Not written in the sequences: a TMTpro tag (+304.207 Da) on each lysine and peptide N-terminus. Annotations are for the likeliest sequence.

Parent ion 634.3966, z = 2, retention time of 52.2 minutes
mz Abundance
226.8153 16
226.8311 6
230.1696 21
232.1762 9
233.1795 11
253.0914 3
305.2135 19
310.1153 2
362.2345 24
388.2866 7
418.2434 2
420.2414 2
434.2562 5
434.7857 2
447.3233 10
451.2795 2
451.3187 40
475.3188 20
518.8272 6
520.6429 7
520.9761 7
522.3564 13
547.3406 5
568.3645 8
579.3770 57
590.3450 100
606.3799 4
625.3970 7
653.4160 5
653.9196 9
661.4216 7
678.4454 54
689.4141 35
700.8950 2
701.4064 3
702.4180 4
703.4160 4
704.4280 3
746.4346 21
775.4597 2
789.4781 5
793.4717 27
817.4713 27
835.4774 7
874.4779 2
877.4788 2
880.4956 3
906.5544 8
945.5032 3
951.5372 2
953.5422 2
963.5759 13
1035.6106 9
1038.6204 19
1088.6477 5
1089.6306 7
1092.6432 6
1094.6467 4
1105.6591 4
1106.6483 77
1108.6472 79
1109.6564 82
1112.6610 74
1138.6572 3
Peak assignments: y1 = 451.32 | y2 = 522.36 | y3 = 579.38 | y4 = 678.45 | y5 = 793.47 | y6 = 906.55 | b1 = 362.23 | b2 = 475.32 | b3 = 590.35 | b4 = 689.41 | b5 = 746.43 | b6 = 817.47 | y4-NH3 = 661.42 | y5-H2O = 775.46 | a2 = 447.32 | a6 = 789.48 | cleaved tag = 305.21
Candidate: GIDVGAK (firm, 99%)
Monoisotopic mass: 1266.7793 Da
Precursor error: -0.5 ppm
Intensity explained: 45%
Bond coverage: 6 of 6
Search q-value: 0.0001
Precursor neutral mass: 1266.779 Da
Order not fixed by the main ion series: none

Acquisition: Proteins were cut into peptides with trypsin. Instrument | Orbitrap Fusion Lumos.